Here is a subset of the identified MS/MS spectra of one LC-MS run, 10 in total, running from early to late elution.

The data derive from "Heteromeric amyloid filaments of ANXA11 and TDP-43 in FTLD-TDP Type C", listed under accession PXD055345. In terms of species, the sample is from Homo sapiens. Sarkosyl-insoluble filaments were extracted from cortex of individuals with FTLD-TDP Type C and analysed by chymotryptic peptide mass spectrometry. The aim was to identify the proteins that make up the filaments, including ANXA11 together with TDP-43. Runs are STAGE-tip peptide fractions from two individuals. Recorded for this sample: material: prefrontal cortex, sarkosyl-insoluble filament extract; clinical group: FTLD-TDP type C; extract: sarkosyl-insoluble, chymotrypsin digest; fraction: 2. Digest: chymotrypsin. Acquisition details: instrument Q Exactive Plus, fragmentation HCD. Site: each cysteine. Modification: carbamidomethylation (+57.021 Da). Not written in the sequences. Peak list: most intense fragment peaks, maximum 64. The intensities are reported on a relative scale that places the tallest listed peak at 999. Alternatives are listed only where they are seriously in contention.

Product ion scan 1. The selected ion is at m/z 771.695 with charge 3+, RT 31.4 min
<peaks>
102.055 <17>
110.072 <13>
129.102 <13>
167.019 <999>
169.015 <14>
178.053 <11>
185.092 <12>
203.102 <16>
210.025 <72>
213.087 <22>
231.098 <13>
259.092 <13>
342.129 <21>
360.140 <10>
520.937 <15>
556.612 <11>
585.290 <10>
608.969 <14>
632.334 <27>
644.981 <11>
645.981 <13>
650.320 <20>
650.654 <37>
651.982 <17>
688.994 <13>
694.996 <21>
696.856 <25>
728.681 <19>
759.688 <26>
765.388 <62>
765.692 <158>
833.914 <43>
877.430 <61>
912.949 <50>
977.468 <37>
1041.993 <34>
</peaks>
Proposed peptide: ETEEASHHEACVRLRPQTY
Match probability: 90%
Bonds covered: 9 of 18
Peak labels: parent-H2O+++ (765.692); y12++ (765.388); y14++ (877.430); y15++ (912.949); y13++ (833.914); y16++ (977.468); y17++ (1041.993); y10++ (632.334); y11++ (696.856); b2-H2O+ (213.087); y17+++ (694.996); b3-H2O+ (342.129); y18+++ (728.681); a1+ (102.055); y16+++ (651.982); a2+ (203.102); b2+ (231.098); immonium H (110.072); b3+ (360.140)

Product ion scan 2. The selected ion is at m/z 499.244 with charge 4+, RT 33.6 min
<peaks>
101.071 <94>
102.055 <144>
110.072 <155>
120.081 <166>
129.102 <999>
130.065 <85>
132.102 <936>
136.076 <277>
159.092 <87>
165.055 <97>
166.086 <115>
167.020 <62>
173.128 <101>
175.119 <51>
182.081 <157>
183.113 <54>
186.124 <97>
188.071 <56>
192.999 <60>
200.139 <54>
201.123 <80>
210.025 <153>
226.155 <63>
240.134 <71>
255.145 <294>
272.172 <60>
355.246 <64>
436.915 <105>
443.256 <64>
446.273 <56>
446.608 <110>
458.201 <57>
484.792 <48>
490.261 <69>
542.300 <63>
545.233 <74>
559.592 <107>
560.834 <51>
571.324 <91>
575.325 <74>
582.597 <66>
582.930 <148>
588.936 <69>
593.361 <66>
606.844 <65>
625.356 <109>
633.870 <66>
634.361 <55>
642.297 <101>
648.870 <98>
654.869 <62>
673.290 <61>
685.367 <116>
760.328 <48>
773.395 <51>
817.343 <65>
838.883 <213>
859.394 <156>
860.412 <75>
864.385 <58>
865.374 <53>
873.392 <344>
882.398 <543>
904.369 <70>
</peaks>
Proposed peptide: KAKDWGSSSGSQGREDSVL
Match probability: 90%
Bonds covered: 6 of 18
Peak labels: y1+ (132.102); b17++ (882.398); b17-H2O++ (873.392); b16++ (838.883); immonium E (102.055); b16+++ (559.592); immonium Q (101.071); immonium W (159.092); b4+ (443.256); internal GRED (458.201); b2+ (200.139); b2-NH3+ (183.113); b7+ (773.395)

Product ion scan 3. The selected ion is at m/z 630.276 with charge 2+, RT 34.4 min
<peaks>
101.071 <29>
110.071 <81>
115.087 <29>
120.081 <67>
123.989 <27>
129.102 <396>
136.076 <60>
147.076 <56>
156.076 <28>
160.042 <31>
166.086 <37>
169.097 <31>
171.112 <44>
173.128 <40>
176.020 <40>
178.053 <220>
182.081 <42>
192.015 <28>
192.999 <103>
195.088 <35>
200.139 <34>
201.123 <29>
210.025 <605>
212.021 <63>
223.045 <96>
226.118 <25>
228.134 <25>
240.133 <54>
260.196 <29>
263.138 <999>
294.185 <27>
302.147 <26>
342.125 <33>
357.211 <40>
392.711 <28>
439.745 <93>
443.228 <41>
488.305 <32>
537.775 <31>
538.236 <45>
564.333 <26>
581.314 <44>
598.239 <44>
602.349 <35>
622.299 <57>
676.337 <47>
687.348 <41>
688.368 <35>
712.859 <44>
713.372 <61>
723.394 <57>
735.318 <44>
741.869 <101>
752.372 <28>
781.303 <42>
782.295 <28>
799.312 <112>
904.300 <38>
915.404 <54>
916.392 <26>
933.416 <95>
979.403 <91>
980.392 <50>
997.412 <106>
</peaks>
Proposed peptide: GHM[Oxidation]QQGGSPTPF
Match probability: 99%
Bonds covered: 6 of 11
Peak labels: y2+ (263.138); b8+ (799.312); b10+ (997.412); b10-CH4SO+ (933.416); b10-H2O+ (979.403); immonium H (110.071); immonium F (120.081); b10-NH3+ (980.392); b5+ (598.239); b8-CH4SO+ (735.318); b8-H2O+ (781.303); y4-H2O+ (443.228); y1+ (166.086); b2+ (195.088); b3+ (342.125); immonium Q (101.071)

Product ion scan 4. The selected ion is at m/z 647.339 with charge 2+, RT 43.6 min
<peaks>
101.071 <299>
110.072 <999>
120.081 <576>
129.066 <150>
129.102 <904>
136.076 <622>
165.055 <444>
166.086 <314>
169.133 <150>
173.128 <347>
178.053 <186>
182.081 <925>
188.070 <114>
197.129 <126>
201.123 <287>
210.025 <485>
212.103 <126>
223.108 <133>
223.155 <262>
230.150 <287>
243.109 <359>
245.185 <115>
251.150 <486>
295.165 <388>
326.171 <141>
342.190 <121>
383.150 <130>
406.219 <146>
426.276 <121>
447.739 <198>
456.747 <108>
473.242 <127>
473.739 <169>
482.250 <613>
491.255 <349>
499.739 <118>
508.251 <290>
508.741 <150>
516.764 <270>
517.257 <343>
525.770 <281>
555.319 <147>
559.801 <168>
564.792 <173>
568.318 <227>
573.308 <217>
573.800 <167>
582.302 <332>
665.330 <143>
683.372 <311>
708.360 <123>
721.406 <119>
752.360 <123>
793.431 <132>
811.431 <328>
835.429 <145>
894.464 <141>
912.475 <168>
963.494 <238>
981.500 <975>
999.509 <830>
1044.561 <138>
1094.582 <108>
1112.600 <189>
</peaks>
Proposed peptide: KTPVEGAQTSIY
Match probability: 99%
Bonds covered: 6 of 11
Peak labels: b10-H2O+ (981.500); y1+ (182.081); b10+ (999.509); immonium Y (136.076); y2+ (295.165); b10-H2O++ (491.255); b8+ (811.431); b7+ (683.372); immonium Q (101.071); b2+ (230.150); b9-H2O++ (447.739); b11+ (1112.600); b9+ (912.475); b8++ (406.219); internal PVE (326.171); b9-H2O+ (894.464); b7++ (342.190); b9++ (456.747); b11-H2O+ (1094.582)

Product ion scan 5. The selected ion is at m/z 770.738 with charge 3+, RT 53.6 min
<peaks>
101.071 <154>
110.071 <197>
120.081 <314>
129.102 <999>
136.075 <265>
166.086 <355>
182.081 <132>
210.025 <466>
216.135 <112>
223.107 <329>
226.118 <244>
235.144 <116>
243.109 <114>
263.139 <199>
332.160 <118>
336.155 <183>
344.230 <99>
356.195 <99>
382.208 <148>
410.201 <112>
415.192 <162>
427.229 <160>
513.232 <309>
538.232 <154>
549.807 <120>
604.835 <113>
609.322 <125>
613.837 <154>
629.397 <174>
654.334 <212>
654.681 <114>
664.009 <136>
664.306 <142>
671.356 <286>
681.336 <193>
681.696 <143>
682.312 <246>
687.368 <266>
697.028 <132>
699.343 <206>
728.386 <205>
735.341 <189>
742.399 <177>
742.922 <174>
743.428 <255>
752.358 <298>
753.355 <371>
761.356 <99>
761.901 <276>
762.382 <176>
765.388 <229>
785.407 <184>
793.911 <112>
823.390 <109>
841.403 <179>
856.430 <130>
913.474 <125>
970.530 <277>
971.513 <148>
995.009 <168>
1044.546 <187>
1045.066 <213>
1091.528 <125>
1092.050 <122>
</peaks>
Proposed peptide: KSKLATPEDKQDIDKQYVGF
Match probability: 99%
Bonds covered: 13 of 19
Peak labels: y1+ (166.086); y2+ (223.107); immonium F (120.081); b12++ (671.356); b9+ (970.530); immonium Y (136.075); b18++ (1044.546); b14++ (785.407); y14++ (841.403); b6+ (629.397); b17++ (995.009); b11++ (613.837); immonium Q (101.071); y7+ (856.430); b16++ (913.474); b10++ (549.807); b11-H2O++ (604.835); b2+ (216.135); b3+ (344.230)

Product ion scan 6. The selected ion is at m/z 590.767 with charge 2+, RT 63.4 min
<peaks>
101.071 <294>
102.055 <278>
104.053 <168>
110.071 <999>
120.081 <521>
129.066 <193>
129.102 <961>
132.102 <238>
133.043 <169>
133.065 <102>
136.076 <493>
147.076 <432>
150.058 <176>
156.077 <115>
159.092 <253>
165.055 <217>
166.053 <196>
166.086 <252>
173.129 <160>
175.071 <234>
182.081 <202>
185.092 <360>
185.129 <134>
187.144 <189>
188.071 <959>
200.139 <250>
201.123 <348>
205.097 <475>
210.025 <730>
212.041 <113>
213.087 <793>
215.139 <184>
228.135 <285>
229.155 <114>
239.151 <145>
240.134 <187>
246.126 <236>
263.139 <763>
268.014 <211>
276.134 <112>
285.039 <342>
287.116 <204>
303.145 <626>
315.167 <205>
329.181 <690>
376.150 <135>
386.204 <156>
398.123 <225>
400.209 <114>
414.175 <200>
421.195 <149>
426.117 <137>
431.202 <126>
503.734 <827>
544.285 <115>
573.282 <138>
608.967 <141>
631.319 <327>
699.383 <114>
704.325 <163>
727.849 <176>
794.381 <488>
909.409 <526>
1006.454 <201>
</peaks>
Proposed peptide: SSPDYSLQHF
Match probability: 99%
Bonds covered: 8 of 9
Peak labels: immonium H (110.071); y8++ (503.734); internal SLQ (329.181); y2+ (303.145); y7+ (909.409); immonium F (120.081); immonium Y (136.076); y6+ (794.381); a2+ (147.076); y5+ (631.319); immonium Q (101.071); y1+ (166.086); b2+ (175.071); y8+ (1006.454); y3-NH3+ (414.175); internal PDYSLQ (704.325); internal PDY (376.150); y3+ (431.202); y4+ (544.285)

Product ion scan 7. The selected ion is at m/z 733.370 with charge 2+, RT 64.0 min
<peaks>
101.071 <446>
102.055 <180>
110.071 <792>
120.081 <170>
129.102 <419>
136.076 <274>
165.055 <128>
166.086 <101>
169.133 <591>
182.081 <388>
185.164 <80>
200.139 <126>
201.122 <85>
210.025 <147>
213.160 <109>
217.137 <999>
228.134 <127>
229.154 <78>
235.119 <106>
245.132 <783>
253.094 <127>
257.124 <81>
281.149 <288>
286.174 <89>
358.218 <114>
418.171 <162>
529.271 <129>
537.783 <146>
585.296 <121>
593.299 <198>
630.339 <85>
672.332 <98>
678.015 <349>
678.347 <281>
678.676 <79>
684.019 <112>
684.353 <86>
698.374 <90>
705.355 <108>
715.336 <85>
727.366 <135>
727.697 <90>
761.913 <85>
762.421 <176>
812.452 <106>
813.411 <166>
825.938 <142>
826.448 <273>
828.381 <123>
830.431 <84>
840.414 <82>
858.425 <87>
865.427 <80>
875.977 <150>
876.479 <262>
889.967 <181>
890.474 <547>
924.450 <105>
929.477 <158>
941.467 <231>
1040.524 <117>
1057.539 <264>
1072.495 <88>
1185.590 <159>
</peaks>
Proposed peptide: LMLNEKEAQQVY
Match probability: 99%
Bonds covered: 6 of 11
Peak labels: a2+ (217.137); b2+ (245.132); immonium Q (101.071); y1+ (182.081); y2+ (281.149); immonium Y (136.076); b9+ (1057.539); b10++ (593.299); immonium E (102.055); b10+ (1185.590); b8+ (929.477); b9++ (529.271); b3+ (358.218)

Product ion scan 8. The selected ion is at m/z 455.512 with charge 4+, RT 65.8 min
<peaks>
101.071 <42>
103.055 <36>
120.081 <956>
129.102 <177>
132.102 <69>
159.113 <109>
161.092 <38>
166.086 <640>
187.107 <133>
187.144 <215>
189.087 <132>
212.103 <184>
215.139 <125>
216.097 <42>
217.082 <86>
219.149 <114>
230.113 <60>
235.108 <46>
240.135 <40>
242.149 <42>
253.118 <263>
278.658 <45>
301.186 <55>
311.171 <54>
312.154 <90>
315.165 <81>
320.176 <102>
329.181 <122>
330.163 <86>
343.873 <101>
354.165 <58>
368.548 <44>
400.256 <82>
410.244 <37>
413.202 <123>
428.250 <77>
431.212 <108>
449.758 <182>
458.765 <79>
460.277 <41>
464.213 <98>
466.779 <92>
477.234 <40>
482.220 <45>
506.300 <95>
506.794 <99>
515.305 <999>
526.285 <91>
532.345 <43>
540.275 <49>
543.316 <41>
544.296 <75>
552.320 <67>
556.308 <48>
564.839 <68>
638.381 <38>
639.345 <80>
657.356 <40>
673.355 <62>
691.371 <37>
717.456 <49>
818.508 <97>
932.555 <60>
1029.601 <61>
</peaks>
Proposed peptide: TLDTIFVPNTGKKSGKL
Match probability: 99%
Bonds covered: 12 of 16
Peak labels: y10++ (515.305); immonium F (120.081); a2+ (187.144); internal PN (212.103); internal DT-CO (189.087); b2+ (215.139); b4-H2O+ (413.202); y3++ (159.113); b4+ (431.212); y10+++ (343.873); y10-NH3++ (506.794); y8+ (818.508); y10-H2O++ (506.300); y9++ (466.779); b5-H2O+ (526.285); b3-H2O+ (312.154); b3+ (330.163); internal DT (217.082); b5+ (544.296); y1+ (132.102); y11++ (564.839); b6-H2O+ (673.355); y10+ (1029.601); y9+ (932.555); internal VPN (311.171); y7+ (717.456); y5+ (532.345); internal NT (216.097); internal DTIF (477.234); b6+ (691.371)

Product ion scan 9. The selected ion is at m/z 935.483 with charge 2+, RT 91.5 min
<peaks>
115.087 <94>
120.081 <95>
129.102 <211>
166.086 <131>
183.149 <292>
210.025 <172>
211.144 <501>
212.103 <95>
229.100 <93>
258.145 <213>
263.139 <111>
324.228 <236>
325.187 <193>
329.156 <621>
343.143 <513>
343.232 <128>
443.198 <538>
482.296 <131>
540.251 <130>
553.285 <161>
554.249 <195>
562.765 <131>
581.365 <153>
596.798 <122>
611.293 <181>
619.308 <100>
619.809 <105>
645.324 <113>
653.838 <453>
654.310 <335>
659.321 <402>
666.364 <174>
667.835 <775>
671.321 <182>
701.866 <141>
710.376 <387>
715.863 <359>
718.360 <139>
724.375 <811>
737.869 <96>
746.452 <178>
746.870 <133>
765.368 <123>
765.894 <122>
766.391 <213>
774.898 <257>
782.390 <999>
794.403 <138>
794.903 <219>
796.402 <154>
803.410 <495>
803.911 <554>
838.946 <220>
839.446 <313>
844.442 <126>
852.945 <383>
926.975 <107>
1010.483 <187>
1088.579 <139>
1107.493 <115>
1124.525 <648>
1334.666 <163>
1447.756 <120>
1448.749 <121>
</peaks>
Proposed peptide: RGDNPNKPMNPLITGVF
Match probability: 99%
Bonds covered: 12 of 16
Peak labels: b7+ (782.390); b13++ (724.375); b12++ (667.835); b10+ (1124.525); b3+ (329.156); b15++ iso1 (803.911); b4+ (443.198); internal PMN (343.143); internal PL (211.144); b15++ (803.410); b12-NH3++ (659.321); b16++ (852.945); b13-NH3++ (715.863); internal PL-CO (183.149); b14++ (774.898); internal PLI (324.228); b15-NH3++ (794.903); b14-NH3++ (766.391); internal TGV (258.145); b10-NH3++ (554.249); internal NPL (325.187); b9+ (1010.483); b11++ (611.293); internal PMNPLI (666.364); b12+ (1334.666); internal PLITGV (581.365); y10+ (1088.579); b15-H2O++ (794.403); b10++ (562.765); internal PLITG (482.296); y1+ (166.086); b5+ (540.251); b7-NH3+ (765.368); b14-H2O++ (765.894); b13+ iso1 (1448.749); b13+ (1447.756); b10-NH3+ (1107.493); parent-NH3++ (926.975); immonium F (120.081); internal NP (212.103); internal PM (229.100)

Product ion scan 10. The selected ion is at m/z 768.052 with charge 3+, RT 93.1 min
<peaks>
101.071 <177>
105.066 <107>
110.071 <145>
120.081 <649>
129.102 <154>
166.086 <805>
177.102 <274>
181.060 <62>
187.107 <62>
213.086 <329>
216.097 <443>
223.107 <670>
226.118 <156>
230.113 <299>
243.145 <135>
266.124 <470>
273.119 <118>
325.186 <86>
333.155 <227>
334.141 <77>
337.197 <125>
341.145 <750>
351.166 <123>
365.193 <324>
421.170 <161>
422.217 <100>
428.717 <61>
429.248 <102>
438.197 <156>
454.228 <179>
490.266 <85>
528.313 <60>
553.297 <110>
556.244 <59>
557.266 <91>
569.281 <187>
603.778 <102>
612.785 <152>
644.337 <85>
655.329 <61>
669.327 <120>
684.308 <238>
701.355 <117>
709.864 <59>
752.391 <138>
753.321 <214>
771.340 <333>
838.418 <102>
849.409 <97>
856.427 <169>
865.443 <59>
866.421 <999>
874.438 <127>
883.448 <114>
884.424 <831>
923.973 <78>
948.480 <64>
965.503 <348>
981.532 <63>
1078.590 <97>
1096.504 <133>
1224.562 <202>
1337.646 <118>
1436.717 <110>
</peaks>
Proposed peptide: AGHVGFDSLPDQLVNKSVSQGF
Match probability: 99%
Bonds covered: 17 of 21
Peak labels: b9+ (884.424); y1+ (166.086); internal PDQ (341.145); y2+ (223.107); immonium F (120.081); b3+ (266.124); internal SQ (216.097); y9+ (965.503); b8+ (771.340); internal PD (213.086); b4+ (365.193); b7+ (684.308); y3-H2O+ (333.155); b12+ (1224.562); b6+ (569.281); internal LPDQ (454.228); a2+ (101.071); a9+ (856.427); y4-NH3+ (421.170); y4+ (438.197); b12++ (612.785); immonium H (110.071); y7+ (752.391); internal NK (243.145); b11+ (1096.504); b17-H2O++ (874.438); a4+ (337.197); y3+ (351.166); b13++ (669.327); internal SQG (273.119); b13+ (1337.646); y13-NH3++ (701.355); b17++ (883.448); b14+ (1436.717); internal PDQLV (553.297); b12-H2O++ (603.778); internal VNKS (429.248); b5+ (422.217); y8-NH3+ (849.409); y10+ (1078.590); b18-H2O++ (923.973); y3-NH3+ (334.141); y9-NH3+ (948.480); internal SV (187.107); y13++ (709.864)